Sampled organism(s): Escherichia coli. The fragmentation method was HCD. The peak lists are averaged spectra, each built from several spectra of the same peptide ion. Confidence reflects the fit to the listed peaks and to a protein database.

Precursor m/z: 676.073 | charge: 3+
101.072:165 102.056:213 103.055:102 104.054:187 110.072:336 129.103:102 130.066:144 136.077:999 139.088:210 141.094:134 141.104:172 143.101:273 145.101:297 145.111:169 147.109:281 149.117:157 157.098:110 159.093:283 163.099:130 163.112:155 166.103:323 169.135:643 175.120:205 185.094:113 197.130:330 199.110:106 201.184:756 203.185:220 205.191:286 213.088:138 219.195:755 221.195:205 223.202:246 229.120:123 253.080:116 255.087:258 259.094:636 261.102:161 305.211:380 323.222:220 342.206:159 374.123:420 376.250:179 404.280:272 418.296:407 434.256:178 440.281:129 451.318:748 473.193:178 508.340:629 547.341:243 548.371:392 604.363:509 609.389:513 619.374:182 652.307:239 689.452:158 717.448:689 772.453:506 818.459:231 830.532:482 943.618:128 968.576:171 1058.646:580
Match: (+304.21)-LEGILLDPVYTGK(+304.21) 0.99
Modifications: an iTRAQ 8-plex tag on the N-terminus and an iTRAQ 8-plex tag on K13; Calculated mass: 2025.1972 Da; Intensity explained: 39%; Bonds covered: 11 of 12; From protein: D-cysteine desulfhydrase (dcyD, P76316); Location: 278-290; Order not fixed by the main ion series: P8-V9
Fragment assignments: 102.056 -> imm E, 136.077 -> imm Y, 305.211 -> intact tag, 342.206 -> LLD internal, 418.296 -> b1, 451.318 -> y1, 508.340 -> y2, 547.341 -> b2, 604.363 -> b3, 609.389 -> y3, 689.452 -> a4, 717.448 -> b4, 772.453 -> y4, 830.532 -> b5, 943.618 -> b6, 968.576 -> y6, 1058.646 -> b7